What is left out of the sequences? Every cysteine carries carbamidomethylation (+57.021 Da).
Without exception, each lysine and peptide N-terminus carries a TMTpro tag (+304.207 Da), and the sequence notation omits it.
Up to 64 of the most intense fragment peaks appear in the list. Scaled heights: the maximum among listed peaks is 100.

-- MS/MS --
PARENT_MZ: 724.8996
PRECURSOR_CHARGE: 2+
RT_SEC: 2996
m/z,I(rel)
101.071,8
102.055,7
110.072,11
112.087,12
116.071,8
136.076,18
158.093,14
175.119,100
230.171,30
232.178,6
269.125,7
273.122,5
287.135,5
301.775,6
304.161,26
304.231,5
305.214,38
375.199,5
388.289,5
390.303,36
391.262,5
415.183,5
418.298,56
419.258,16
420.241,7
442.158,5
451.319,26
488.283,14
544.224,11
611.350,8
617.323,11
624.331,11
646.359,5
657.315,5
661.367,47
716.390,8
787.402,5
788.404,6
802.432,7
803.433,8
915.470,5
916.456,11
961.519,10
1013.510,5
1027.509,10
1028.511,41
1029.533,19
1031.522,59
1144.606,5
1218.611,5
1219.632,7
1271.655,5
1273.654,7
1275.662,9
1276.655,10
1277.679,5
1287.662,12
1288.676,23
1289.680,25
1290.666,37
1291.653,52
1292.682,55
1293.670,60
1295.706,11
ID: IPSTEEIAER, firm, 99%
Calculated mass: 1447.7843 Da
Explained intensity: 32%
Residues the ladder does not order: P2-E5
Peak annotations: 102.055 is immonium E, 112.087 is immonium R-NH3, 158.093 is y1-NH3, 175.119 is y1, 287.135 is y2-NH3, 304.161 is y2, 305.214 is intact tag, 375.199 is y3, 390.303 is a1, 415.183 is internal-PSTE, 418.298 is b1, 488.283 is y4, 544.224 is internal-PSTEE, 617.323 is y5, 716.390 is prec-NH3^2, 961.519 is b6

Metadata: The sample originates from Arabidopsis thaliana. Experimental condition: material: seedlings; medium: MS solid medium. Protein cleavage by trypsin. Fragmentation: HCD; instrument: Q Exactive HF.